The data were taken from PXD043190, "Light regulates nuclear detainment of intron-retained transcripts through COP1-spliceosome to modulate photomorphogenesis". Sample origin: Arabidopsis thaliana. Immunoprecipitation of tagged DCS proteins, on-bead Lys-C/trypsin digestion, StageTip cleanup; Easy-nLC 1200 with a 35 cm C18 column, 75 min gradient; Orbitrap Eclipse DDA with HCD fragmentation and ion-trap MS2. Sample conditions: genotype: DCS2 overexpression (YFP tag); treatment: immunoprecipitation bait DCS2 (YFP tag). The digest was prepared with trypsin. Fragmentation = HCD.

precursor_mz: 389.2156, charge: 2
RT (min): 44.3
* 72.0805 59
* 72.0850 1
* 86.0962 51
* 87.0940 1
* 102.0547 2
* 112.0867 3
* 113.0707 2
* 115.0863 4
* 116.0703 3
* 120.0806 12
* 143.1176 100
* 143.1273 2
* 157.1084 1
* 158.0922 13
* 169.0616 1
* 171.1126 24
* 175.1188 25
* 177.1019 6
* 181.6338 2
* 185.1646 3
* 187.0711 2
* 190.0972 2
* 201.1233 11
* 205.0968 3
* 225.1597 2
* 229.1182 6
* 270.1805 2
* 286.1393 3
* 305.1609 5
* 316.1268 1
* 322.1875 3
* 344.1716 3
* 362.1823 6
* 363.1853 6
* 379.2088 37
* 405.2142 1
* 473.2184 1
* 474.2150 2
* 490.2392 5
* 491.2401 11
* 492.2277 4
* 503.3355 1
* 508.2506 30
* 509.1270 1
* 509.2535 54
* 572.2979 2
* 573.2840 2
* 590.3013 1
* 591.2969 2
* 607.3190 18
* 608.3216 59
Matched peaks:
- y1 +R, 175.1188
- y2 +F, 322.1875
- y3 +G, 379.2088
- y4 +E, 508.2506
- y5 +V, 607.3190
- b2 +LG, 171.1126
- b3 +V, 270.1805
- y1-H2O, 157.1084
- y1-NH3, 158.0922
- y2-NH3, 305.1609
- y3-NH3, 362.1823
- y4-H2O, 490.2392
- a2, 143.1176
- internal EG-H2O, 169.0616
- internal GF-CO, 177.1019
- internal EG, 187.0711
- internal VE-CO, 201.1233
- internal GF, 205.0968
- internal VE, 229.1182
- internal GVE, 286.1393
- Imm-V, 72.0805
- Imm-L/I, 86.0962
- Imm-E, 102.0547
- Imm-R-NH3, 112.0867
- Imm-F, 120.0806
Candidates: {"LGVEGFR": "98%"}
Elemental formula: C35H56N10O10; Calculated monoisotopic mass: 776.4181 Da; Share of listed intensity explained: 71%; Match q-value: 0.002; Specificity: one end was not made by the enzyme; Order not fixed by the main ion series: L1-G2